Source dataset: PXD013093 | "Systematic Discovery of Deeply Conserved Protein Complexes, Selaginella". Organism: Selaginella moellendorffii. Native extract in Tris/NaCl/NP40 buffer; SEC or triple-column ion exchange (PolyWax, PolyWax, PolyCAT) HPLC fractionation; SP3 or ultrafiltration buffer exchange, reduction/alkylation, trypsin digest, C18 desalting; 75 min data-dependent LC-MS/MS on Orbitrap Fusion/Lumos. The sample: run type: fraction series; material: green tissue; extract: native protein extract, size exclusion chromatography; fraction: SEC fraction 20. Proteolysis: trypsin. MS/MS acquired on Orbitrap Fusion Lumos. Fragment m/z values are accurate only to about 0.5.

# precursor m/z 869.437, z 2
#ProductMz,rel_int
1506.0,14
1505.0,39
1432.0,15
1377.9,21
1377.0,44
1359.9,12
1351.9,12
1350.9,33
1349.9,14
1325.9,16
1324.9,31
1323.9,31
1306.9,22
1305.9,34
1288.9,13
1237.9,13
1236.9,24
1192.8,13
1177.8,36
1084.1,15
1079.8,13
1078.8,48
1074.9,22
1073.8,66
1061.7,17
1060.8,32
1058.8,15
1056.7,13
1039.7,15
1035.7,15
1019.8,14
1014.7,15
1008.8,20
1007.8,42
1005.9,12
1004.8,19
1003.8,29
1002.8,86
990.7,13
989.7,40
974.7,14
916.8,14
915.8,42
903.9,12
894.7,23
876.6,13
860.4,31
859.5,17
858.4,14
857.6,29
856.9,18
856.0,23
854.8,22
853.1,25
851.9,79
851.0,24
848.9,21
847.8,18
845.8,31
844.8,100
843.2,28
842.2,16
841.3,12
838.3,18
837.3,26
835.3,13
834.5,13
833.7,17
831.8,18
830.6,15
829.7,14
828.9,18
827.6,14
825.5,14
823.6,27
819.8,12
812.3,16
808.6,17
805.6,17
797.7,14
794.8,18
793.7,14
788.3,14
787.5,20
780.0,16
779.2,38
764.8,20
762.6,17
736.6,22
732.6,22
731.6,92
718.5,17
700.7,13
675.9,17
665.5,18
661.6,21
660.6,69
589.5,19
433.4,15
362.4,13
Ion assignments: 362.4: y3 +QSK; 433.4: y4 +A; 660.6: y6 +NL; 731.6: y7 +A; 844.8: y8 +L; 915.8: y9 +A; 1002.8: y10 +S; 1073.8: y11 +A; 1236.9: y12 +Y; 1323.9: y13 +S; 841.3: y16^2 +VEE; 665.5: b6; 736.6: b7 +A; 823.6: b8 +S; 894.7: b9 +A; 1007.8: b10 +L; 1078.8: b11 +A; 1192.8: b12 +N; 1305.9: b13 +L; 1377.0: b14 +A; 1505.0: b15 +Q; 718.5: b7-18; 805.6: b8-18; 876.6: b9-18; 989.7: b10-18; 1060.8: b11-18; 1288.9: b13-17; 1359.9: b14-17; 860.4: prec-18^2; 661.6: y6 M+1; 732.6: y7 M+1; 845.8: y8 M+1; 916.8: y9 M+1; 990.7: b10-18 M+1; 1003.8: y10 M+1; 1008.8: b10 M+1; 1061.7: b11-18 M+1; 1074.9: y11 M+1; 1079.8: b11 M+1; 1237.9: y12 M+1; 1324.9: y13 M+1; 1377.9: b14 M+1; 1506.0: b15 M+1
Potential peptides:
  GVEESYASALANLAQSK (prob. 99%)
Modified residues: none | Formula: C74H120N20O28 | Bond coverage: 13 of 16 | Stretches of unproven order: V2-E4, S16-K17